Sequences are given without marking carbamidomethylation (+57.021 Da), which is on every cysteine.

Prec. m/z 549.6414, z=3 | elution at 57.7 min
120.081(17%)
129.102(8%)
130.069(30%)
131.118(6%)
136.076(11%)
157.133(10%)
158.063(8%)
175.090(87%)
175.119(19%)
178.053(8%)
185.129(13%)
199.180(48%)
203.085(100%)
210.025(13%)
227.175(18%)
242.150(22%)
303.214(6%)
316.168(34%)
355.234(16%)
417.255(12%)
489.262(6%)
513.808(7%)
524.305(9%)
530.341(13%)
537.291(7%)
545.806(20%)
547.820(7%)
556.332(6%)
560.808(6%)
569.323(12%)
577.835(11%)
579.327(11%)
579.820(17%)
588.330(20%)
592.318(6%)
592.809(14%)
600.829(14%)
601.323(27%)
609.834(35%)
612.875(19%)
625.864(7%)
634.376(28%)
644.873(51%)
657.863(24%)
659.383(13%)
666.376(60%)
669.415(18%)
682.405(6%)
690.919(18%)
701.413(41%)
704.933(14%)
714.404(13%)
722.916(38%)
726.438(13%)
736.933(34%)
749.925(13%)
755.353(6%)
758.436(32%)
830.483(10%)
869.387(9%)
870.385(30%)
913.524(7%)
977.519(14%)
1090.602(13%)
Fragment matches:
y1 175.119
y2 303.214
y3 417.255
y4 530.341
y5 659.383
y6 830.483
y7 977.519
y7++ 489.262
y8 1090.602
y8++ 545.806
y9++ 609.834
y10++ 666.376
y11++ 722.916
y12++ 758.436
b2 203.085
b3 316.168
y7-CH4SO 913.524
y8-CH4SO++ 513.808
y8-NH3++ 537.291
y9-CH4SO++ 577.835
y9-H2O++ 600.829
y9-NH3++ 601.323
y10-CH4SO++ 634.376
y10-NH3++ 657.863
y11-CH4SO++ 690.919
y11-NH3++ 714.404
y12-CH4SO++ 726.438
y12-NH3++ 749.925
a2 175.090
int AI-CO 157.133
int AI 185.129
int IL-CO 199.180
int IL 227.175
int LQ 242.150
int ILQ 355.234
Possible sequences: {"MAILQIM(+15.99)K(+43.01)ELNKR": "90%"}
Monoisotopic mass: 1645.9008 Da | Mass error: +1.0 ppm | Protein match: Transcription intermediary factor 1-beta (TRIM28, Q13263) | Residues: 297-309 | Taxon: Homo sapiens | Precursor neutral mass: 1645.902 Da | Residues whose order the peaks leave open: none

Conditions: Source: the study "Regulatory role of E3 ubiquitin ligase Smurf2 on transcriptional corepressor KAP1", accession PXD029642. The sample comes from Homo sapiens. Conditions of this sample: strain: HEK293T; material: cells; genotype: FLAG-KAP1 overexpression. Digestion protease: trypsin. For these measurements the instrument was Q Exactive and fragmentation was done by HCD.